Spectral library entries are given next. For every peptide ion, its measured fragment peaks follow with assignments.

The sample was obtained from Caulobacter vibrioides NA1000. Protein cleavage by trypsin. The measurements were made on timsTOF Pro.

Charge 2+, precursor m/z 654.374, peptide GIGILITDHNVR
```text
[228.132,9] = b3
[229.129,1]
[239.173,2]
[240.174,2]
[274.186,2] = y2
[284.187,4]
[284.196,8] = int. IGI
[295.211,1]
[296.195,3]
[313.222,25] = a4
[334.151,1]
[341.218,27] = b4
[352.259,3]
[354.140,2] = int. TDH
[354.180,1]
[369.286,2]
[371.203,2] = y3-NH3
[381.284,2]
[388.230,2] = y3
[389.226,1]
[397.280,3] = int. IGIL
[408.298,1]
[409.281,8]
[419.267,2]
[426.306,19] = a5
[454.302,16] = b5
[468.183,3] = int. TDHN
[507.262,3]
[522.364,4]
[525.288,46] = y4
[539.392,7] = a6
[540.810,5] = y9 2+
[549.371,2] = b6-H2O
[555.354,2]
[567.254,2]
[567.385,5] = b6
[581.266,2]
[622.285,3]
[624.860,1]
[640.315,27] = y5
[680.335,3]
[698.335,1]
[723.337,8]
[741.363,89] = y6
[793.420,2]
[810.419,1]
[820.394,1]
[836.419,5]
[837.446,1]
[854.447,85] = y7
[920.522,2] = b9
[923.509,1]
[949.513,6] = y8-H2O
[967.530,100] = y8
[1080.614,13] = y9
[1101.600,2]
[1119.625,1] = y10-H2O
[1119.630,2]
[1133.621,1] = b11
[1137.637,50] = y10
[1250.725,3] = y11
[1272.707,6]
[1289.738,4]
[1307.741,67] = prec
```
Confidence: near certain

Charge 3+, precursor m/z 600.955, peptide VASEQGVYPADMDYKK
```text
[258.143,3] = b3
[284.123,3] = int. PAD
[297.118,3]
[327.130,4] = int. SEQ-H2O
[345.141,7] = int. SEQ
[397.196,2]
[402.158,5] = int. SEQG
[430.203,3]
[438.267,5] = y3
[455.195,5]
[472.227,3]
[473.197,6]
[473.236,7]
[483.215,2]
[497.236,5] = b5-H2O
[501.229,9]
[515.248,4] = b5
[526.259,3]
[530.189,10] = int. PADMD
[536.236,4]
[543.273,6]
[553.300,8] = y4
[554.259,8] = b6-H2O
[572.267,15] = b6
[626.308,3]
[636.302,4]
[643.344,6] = a7
[643.807,3] = y11 2+
[644.313,4] = y11 2+ iso1
[646.278,5]
[653.326,10] = b7-H2O
[654.310,5] = b7-NH3
[664.289,5]
[665.258,3]
[671.335,17] = b7
[684.338,5] = y5
[693.257,4] = int. PADMDY
[698.837,3] = y12-H2O 2+
[699.327,6] = y12-NH3 2+
[717.319,3]
[735.328,4]
[736.337,4]
[772.354,3] = y13 2+
[789.379,2]
[799.361,15] = y6
[821.337,2]
[834.410,4] = b8
[851.392,11] = y15 2+
[870.408,10] = y7
[949.451,8] = y8-H2O
[967.453,100] = y8
[1111.495,4]
[1130.518,33] = y9
[1131.504,3]
[1397.646,10] = y12-NH3
[1413.664,7]
[1414.670,8] = y12
[1524.695,3]
[1630.745,22] = y14
[1633.759,5]
[1683.772,2] = y15-H2O
[1701.764,16]
[1701.772,18] = y15
[1800.866,3]
```
Confidence: near certain

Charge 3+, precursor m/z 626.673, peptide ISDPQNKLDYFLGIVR
```text
[279.195,7] = y5 2+
[316.150,15] = b3
[316.166,4]
[318.152,4]
[340.164,6] = int. PQN
[341.147,6] = int. DPQ
[387.272,11] = y3
[425.738,5] = y7-NH3 2+
[435.259,7]
[440.729,4]
[444.292,75] = y4
[468.257,5] = int. PQNK
[470.199,4]
[472.175,4]
[489.755,6]
[497.756,4]
[498.750,4]
[506.259,8] = b9 2+
[516.287,5]
[520.968,5]
[521.966,16]
[522.237,5]
[530.649,4]
[531.249,5]
[557.377,66] = y5
[566.260,6]
[570.266,5]
[574.296,8]
[579.925,5]
[622.569,4]
[669.378,6] = y11 2+
[670.887,4]
[693.318,8]
[696.366,10] = int. PQNKLD
[704.443,42] = y6
[715.413,4]
[719.850,5]
[742.795,5]
[766.357,5]
[773.927,7]
[781.931,32] = y13 2+
[783.403,12] = b7
[786.336,8]
[824.390,5]
[825.412,6]
[826.406,8]
[839.451,42] = y14 2+
[859.426,6]
[867.507,15] = y7
[875.468,9]
[885.470,6]
[893.585,5]
[896.491,8] = b8
[957.426,4]
[982.539,14] = y8
[984.548,9]
[1011.512,11] = b9
[1095.609,11]
[1095.627,7] = y9
[1174.585,8] = b10
[1324.651,4]
[1562.876,100] = y13
[1677.896,46] = y14
[1764.925,56] = y15
```
Confidence: near certain

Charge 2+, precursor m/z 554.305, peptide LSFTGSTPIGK
```text
[221.127,6]
[298.150,5]
[308.156,6]
[318.143,7]
[328.198,6]
[330.181,13] = b3-H2O
[332.157,5]
[343.162,6] = int. GSTP
[348.191,5] = b3
[349.196,5]
[354.180,6]
[358.001,7]
[359.129,9]
[369.229,14]
[394.190,6]
[394.210,8]
[403.232,14]
[409.128,6]
[414.268,25] = y4
[431.228,10] = b4-H2O
[450.238,5]
[452.226,6]
[453.675,5]
[458.165,6]
[469.183,5]
[488.249,8] = b5-H2O
[488.760,25] = y10-H2O 2+
[497.640,5]
[502.704,6]
[512.258,6]
[514.148,6]
[515.318,30] = y5
[517.327,12]
[532.272,27]
[538.161,6]
[539.227,6]
[545.803,30]
[563.248,7]
[578.307,10]
[585.330,7] = y6-NH3
[585.636,6]
[620.341,6]
[620.993,6]
[627.356,7]
[635.321,7]
[644.676,6]
[646.293,6]
[648.356,6]
[650.289,17]
[651.276,9]
[658.313,5]
[659.373,100] = y7
[675.331,7]
[720.841,5]
[760.417,88] = y8
[763.379,22]
[789.401,7]
[790.405,8]
[907.496,21] = y9
[908.500,26]
[909.490,24]
[910.458,16]
[922.473,6]
[994.524,36] = y10
```
Confidence: near certain